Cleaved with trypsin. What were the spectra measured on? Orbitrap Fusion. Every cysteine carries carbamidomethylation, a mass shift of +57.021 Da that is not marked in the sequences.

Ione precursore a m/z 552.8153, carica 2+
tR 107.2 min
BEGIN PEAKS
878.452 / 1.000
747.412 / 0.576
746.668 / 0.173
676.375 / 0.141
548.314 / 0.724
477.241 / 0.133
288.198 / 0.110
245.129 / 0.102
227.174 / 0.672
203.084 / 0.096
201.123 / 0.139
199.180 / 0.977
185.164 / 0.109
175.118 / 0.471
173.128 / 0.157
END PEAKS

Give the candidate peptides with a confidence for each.
1) LLMAQPYIR, probability 0.99

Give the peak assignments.
175.118 = y1, 199.180 = a2, 203.084 = MA internal, 227.174 = b2, 245.129 = LM internal, 288.198 = y2, 548.314 = y4, 676.375 = y5, 747.412 = y6, 878.452 = y7

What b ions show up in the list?
b2.